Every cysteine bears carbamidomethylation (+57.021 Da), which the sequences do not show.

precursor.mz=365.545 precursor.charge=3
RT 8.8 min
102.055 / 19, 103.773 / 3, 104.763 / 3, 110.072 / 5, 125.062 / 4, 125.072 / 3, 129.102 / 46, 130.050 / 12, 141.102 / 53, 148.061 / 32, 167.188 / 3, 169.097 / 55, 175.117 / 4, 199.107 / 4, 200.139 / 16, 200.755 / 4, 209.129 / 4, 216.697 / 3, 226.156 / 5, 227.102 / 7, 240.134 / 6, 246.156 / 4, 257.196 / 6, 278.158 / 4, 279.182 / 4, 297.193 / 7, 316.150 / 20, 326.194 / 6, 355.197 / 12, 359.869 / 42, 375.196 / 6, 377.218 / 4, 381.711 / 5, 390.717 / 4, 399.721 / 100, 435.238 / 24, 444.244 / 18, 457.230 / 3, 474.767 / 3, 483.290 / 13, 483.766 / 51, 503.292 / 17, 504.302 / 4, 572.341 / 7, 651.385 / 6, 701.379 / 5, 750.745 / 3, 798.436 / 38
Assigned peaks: 399.721 [y7++], 169.097 [PA internal], 141.102 [PA-CO internal], 483.766 [y9++], 359.869 [parent-NH3+++], 798.436 [y7], 148.061 [y1], 435.238 [y8++], 316.150 [y3], 102.055 [immonium E], 444.244 [y4], 483.290 [PEKK internal], 355.197 [PEK internal], 130.050 [y1-H2O], 297.193 [b3], 572.341 [y5], 227.102 [PE internal], 326.194 [b6++], 651.385 [b6], 257.196 [KK internal], 701.379 [y6], 226.156 [b2], 279.182 [b3-H2O], 209.129 [b2-NH3], 199.107 [PE-CO internal], 390.717 [y7-H2O++], 278.158 [y5-NH3++], 377.218 [b4-NH3], 474.767 [y9-H2O++]
Rank 1: KPAPEKKPAE - 0.99
Bonds covered: 8 of 9 | Taxon: Homo sapiens | Precursor neutral mass: 1093.613 Da | Residues whose order the peaks leave open: P8-A9

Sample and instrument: Source organism: Homo sapiens. Sample conditions: strain: HEK293T; medium: DMEM with 10% fetal calf serum and 2 mM glutamine; method: Q Exactive, HCD, label-free. The spectra were recorded with HCD fragmentation.